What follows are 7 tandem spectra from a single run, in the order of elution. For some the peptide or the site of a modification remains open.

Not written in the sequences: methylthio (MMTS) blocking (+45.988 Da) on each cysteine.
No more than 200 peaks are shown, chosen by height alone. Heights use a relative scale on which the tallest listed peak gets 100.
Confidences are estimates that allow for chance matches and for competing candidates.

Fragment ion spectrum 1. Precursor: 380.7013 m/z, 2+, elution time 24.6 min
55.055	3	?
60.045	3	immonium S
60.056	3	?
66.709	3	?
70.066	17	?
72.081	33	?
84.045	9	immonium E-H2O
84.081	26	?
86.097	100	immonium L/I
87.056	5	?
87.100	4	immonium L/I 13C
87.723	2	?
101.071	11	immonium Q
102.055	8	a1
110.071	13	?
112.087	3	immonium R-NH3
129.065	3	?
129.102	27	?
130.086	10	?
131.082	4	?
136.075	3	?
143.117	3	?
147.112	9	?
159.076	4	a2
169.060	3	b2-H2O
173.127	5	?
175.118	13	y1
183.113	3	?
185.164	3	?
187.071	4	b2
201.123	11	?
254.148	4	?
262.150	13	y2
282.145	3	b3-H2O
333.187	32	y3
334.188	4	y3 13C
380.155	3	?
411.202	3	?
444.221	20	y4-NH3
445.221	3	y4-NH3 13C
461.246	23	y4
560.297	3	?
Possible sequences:
1. EGLQASR, 0.98
Matched intensity: 57% | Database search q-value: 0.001 | Protein's organism: Saccharomyces cerevisiae

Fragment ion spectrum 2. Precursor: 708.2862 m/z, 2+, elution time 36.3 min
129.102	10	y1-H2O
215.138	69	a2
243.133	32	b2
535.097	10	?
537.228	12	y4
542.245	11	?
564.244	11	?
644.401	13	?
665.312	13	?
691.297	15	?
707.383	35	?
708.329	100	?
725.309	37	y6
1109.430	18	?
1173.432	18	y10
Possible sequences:
1. IEDSDMSTEM(ox)NK, 0.80
2. IEDSDM(ox)STEMNK, 0.10
Protein's organism: Saccharomyces cerevisiae

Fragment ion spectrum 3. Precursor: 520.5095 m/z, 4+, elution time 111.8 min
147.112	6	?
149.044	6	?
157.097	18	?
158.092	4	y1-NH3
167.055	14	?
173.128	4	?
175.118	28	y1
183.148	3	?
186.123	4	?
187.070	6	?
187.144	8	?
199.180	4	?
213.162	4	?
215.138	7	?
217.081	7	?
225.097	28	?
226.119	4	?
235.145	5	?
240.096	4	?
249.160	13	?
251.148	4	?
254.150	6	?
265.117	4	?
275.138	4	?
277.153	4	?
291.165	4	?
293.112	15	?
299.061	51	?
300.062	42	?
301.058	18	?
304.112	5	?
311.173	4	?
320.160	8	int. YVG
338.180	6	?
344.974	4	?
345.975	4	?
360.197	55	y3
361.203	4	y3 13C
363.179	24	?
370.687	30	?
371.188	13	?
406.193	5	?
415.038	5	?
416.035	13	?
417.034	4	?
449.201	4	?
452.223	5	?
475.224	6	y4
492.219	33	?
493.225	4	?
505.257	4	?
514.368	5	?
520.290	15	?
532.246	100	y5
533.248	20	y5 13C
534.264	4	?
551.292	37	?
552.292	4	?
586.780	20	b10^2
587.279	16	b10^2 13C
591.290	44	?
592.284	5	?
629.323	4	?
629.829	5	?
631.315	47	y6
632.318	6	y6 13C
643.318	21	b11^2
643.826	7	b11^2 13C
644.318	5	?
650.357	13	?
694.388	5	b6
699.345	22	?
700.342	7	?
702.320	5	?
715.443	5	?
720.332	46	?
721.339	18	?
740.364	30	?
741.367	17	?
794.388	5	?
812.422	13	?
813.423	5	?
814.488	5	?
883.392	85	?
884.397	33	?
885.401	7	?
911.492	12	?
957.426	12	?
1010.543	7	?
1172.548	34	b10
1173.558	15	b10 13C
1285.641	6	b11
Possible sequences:
1. SKDIHIDTFDLYVGDGQR, 0.90
Matched intensity: 30% | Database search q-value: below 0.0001 | Protein's organism: Saccharomyces cerevisiae

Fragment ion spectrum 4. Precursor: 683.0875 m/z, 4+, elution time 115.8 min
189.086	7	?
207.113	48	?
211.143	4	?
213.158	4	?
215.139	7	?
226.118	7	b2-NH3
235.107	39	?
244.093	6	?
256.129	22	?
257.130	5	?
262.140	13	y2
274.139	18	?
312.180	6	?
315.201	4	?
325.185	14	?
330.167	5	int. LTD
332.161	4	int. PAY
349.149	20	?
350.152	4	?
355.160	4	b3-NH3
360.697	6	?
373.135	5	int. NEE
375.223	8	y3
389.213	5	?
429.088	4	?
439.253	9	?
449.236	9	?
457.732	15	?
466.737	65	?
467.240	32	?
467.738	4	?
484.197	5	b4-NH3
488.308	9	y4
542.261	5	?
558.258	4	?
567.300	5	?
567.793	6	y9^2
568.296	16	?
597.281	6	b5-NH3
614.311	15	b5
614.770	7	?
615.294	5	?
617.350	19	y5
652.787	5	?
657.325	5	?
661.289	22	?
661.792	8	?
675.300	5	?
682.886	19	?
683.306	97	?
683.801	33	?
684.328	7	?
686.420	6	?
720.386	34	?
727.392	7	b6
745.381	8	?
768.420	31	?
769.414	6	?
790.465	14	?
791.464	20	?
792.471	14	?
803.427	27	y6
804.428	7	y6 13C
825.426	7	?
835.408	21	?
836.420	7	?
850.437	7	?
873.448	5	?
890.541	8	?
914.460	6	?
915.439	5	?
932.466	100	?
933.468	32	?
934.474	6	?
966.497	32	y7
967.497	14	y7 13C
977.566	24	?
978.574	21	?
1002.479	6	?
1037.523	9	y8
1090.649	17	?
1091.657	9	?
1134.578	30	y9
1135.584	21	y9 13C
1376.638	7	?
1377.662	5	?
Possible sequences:
1. KNEEILTDKEEHEPAYWELLDK, 0.90
Matched intensity: 20% | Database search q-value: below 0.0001 | Protein's organism: Saccharomyces cerevisiae

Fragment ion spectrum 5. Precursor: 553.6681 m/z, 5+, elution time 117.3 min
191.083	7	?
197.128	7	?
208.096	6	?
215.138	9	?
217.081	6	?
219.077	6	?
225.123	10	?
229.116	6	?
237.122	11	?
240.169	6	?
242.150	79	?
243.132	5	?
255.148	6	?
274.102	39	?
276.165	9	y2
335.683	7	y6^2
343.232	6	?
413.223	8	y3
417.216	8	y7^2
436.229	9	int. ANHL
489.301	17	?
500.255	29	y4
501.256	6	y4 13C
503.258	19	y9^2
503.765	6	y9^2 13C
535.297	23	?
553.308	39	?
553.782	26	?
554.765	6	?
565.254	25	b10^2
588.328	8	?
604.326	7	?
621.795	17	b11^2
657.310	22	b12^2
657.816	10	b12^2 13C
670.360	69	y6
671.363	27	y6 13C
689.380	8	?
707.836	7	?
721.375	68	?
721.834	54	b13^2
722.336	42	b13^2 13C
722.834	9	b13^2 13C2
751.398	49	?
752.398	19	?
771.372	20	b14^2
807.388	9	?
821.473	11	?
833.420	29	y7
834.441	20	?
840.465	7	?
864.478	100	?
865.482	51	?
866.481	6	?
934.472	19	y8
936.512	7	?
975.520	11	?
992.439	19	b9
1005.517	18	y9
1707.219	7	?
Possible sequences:
1. GVDRESYANHLAEVAM(ox)ATYGLSHTR, 0.99
Matched intensity: 40% | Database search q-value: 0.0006 | Protein's organism: Saccharomyces cerevisiae

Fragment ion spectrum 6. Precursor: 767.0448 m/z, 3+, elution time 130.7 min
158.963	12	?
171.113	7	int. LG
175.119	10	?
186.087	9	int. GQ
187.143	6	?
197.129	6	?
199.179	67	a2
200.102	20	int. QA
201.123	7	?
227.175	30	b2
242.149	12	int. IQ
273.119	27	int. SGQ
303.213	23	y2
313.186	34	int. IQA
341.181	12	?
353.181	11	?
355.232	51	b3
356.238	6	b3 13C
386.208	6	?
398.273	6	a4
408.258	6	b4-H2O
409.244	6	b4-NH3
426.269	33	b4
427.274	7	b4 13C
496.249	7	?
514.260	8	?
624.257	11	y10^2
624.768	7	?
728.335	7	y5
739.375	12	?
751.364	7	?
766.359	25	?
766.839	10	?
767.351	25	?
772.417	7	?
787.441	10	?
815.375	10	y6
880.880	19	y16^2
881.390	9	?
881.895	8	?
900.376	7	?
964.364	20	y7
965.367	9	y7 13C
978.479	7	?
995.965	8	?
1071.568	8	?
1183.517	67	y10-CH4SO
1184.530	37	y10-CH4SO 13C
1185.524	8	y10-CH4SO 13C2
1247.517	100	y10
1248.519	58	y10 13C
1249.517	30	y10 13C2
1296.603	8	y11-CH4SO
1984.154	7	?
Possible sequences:
1. LIQALGASGQLPSVCSYM(ox)DRK, 0.55
2. IIQALGASGQLPSVCSYM(ox)DRK, 0.35

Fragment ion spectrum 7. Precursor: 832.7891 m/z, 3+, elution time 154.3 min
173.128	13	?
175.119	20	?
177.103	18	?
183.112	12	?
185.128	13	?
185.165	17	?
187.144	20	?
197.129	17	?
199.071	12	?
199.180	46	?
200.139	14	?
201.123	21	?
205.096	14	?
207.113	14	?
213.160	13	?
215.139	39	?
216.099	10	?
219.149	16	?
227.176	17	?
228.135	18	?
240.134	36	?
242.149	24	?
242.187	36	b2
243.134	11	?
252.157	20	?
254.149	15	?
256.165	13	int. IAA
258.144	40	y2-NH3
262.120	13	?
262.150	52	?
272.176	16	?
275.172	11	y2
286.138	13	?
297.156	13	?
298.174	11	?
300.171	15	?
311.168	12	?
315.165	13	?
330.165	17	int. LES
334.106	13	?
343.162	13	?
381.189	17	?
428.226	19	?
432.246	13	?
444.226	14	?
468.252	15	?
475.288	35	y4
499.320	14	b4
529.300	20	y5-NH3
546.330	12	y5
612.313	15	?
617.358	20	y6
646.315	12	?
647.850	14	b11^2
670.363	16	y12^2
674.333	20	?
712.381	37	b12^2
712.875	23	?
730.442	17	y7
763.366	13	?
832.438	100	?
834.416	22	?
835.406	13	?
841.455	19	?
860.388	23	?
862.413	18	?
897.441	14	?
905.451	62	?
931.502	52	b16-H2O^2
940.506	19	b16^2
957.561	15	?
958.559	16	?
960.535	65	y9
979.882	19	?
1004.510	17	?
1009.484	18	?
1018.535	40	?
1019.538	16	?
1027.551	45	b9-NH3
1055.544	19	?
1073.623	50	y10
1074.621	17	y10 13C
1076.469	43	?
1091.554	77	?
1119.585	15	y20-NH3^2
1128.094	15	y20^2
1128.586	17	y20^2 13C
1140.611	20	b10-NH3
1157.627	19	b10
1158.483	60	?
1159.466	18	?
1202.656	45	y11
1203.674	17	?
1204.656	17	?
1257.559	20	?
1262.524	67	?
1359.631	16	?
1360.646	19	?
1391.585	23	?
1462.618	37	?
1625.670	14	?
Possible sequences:
1. LKEKELESSIHELTEIAASLQK, 0.99
Matched intensity: 29% | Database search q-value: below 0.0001 | Protein's organism: Saccharomyces cerevisiae

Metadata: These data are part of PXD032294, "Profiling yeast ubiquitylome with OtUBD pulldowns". Species: Saccharomyces cerevisiae. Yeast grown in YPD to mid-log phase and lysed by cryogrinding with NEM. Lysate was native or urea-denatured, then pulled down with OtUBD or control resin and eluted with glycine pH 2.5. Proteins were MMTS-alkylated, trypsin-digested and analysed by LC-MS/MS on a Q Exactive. Sample details: material: whole cell lysate, affinity pulldown eluate; medium: YPD; time: mid-exponential phase. Digestion enzyme: trypsin. Data were collected on Q Exactive.